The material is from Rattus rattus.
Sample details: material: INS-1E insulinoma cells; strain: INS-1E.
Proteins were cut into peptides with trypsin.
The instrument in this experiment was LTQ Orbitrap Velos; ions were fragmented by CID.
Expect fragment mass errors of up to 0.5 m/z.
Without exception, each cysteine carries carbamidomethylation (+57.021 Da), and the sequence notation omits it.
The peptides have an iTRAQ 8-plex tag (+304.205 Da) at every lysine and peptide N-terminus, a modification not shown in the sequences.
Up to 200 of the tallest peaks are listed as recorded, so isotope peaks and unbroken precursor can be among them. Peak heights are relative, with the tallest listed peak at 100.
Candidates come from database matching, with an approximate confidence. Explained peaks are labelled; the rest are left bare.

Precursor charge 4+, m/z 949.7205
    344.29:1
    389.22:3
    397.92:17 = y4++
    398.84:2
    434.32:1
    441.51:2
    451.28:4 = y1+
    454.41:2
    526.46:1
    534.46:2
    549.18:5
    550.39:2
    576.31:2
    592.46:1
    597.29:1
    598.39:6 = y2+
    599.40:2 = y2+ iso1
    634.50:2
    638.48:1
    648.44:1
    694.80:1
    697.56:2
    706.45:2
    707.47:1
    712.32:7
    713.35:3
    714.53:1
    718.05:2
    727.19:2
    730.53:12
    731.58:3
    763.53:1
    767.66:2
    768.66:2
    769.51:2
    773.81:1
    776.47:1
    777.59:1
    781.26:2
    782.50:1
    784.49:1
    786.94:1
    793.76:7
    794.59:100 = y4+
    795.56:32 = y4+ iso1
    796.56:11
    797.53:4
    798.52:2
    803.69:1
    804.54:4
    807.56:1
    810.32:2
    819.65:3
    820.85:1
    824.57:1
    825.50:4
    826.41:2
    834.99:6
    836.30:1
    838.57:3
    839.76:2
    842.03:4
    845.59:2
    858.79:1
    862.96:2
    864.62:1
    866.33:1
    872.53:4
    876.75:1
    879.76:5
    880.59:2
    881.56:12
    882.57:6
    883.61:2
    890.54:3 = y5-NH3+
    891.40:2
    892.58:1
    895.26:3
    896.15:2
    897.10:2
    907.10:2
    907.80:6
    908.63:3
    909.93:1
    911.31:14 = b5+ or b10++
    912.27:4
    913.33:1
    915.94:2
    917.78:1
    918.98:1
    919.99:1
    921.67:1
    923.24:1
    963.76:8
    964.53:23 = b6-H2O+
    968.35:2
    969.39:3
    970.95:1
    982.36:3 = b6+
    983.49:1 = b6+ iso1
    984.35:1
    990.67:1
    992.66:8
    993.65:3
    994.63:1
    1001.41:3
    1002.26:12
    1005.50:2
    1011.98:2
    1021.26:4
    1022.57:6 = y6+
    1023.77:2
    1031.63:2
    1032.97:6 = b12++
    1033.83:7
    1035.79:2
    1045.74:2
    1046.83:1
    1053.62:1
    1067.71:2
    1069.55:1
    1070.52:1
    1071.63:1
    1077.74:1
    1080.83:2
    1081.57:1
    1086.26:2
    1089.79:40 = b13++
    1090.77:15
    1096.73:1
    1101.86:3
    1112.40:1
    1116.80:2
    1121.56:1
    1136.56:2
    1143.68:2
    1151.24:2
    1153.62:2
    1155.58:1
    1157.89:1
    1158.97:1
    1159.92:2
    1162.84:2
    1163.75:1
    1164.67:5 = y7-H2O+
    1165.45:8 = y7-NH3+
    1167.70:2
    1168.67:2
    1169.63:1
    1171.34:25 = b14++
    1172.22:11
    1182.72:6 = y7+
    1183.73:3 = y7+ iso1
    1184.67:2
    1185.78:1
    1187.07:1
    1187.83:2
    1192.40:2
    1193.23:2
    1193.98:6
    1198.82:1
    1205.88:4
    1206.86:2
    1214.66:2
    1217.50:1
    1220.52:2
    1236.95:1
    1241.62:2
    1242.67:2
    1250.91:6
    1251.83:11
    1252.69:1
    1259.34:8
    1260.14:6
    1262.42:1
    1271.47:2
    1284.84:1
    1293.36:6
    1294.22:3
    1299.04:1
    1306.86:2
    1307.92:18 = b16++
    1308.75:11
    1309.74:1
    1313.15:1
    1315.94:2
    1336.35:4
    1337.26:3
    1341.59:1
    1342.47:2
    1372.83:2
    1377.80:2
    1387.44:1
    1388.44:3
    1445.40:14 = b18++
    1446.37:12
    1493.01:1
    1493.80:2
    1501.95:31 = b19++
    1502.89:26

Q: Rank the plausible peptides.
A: SDFQEACVFKDEIYCICDIPVM[+15.9949]K (prob. 90%)

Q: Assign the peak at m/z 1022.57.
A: m/z 1022.57 is assigned as y6+, that is, the last 6 residues (DIPVMK), charge 1+.